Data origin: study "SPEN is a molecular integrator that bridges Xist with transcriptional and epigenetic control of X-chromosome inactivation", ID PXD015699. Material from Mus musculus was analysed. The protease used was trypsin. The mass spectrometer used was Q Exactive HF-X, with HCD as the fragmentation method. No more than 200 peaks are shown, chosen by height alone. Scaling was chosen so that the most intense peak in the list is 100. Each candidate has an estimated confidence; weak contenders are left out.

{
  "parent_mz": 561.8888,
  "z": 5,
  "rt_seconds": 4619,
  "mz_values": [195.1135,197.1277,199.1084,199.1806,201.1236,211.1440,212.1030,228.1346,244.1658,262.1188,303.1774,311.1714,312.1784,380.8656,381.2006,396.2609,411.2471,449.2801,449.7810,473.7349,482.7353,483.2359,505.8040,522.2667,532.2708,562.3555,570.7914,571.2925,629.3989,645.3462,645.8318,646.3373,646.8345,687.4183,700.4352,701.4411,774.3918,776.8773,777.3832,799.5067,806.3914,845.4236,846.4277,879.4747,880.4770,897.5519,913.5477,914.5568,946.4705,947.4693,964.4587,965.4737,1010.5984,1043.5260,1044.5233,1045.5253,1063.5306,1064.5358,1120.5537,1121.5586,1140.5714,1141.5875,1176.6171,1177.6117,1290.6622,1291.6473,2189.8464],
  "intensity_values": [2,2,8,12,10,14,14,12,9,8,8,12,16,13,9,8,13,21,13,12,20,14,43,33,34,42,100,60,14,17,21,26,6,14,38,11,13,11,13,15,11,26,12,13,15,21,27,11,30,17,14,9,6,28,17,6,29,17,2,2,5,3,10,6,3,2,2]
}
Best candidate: GIDFHHVSAVLNFDLPPTAEAYVHR
Probability correct: 99%
Also possible: none close
Elemental formula: C129H189N35O36; Theoretical neutral mass: 2804.4034 Da; Explained intensity: 64%; Protein: Probable ATP-dependent RNA helicase DDX56 (Ddx56, Q9D0R4); Species: Mus musculus; Precursor neutral mass: 2804.408 Da; Order not fixed by the main ion series: G1-V7, S8-A9, F13-D14, A21-Y22, H24-R25
Peak labels:
195.1135 PP internal
199.1084 PT internal
211.1440 LP internal
228.1346 LN internal
262.1188 NF internal
312.1784 y2
380.8656 y10³⁺
381.2006 y10³⁺ isotope
411.2471 y3
473.7349 y8²⁺
482.7353 b9²⁺
483.2359 b9²⁺ isotope
522.2667 y9²⁺
532.2708 b10²⁺
570.7914 y10²⁺
571.2925 y10²⁺ isotope
645.3462 y5
645.8318 b12²⁺
646.3373 b12²⁺ isotope
646.8345 b12²⁺ 2nd isotope
774.3918 y6
776.8773 b14²⁺
777.3832 b14²⁺ isotope
806.3914 b7
845.4236 y7
846.4277 y7 isotope
946.4705 y8
947.4693 y8 isotope
964.4587 b9
1043.5260 y9
1044.5233 y9 isotope
1045.5253 y9 2nd isotope
1063.5306 b10
1064.5358 b10 isotope
1140.5714 y10
1176.6171 b11
1177.6117 b11 isotope
1290.6622 b12